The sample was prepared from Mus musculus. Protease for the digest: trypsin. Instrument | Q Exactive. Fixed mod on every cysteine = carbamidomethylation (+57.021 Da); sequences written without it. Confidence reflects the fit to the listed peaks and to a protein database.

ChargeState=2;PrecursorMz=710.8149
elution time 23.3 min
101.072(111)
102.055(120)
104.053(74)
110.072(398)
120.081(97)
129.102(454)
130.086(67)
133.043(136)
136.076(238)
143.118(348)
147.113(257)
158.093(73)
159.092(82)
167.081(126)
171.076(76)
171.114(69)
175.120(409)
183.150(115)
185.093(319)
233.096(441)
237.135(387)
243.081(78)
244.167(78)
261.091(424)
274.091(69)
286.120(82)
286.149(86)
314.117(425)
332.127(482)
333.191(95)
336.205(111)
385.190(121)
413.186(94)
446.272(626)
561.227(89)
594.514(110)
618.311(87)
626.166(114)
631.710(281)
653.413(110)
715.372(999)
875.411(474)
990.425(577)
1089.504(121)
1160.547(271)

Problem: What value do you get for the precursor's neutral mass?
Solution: Using (m/z − 1.00728) × 2, the mass is 1419.615 Da.

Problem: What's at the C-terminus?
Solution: The residue is arginine (R).

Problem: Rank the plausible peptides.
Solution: EMAVDCPGDLGTR 0.99

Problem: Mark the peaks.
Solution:
ion	m/z
y7	715.37
y4	446.27
y9	990.43
b3	332.13
y8	875.41
a2	233.10
b3-18	314.12
b2	261.09
y1	175.12
int AV-28	143.12
y11	1160.55
immonium C(cam)	133.04
y10	1089.50
a1	102.06
y3	333.19
b4-18	413.19
y6	618.31
b2-18	243.08
immonium M	104.05
y1-17	158.09
int AV	171.11

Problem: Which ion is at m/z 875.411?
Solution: Peak m/z 875.411 -> y8: the last 8 residues (CPGDLGTR), charge 1+.

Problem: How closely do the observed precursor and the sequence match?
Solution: Calc. m/z 710.8134, error +2.1 ppm.

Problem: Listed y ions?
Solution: y1, y3, y4, y6, y7, y8, y9, y10 and y11.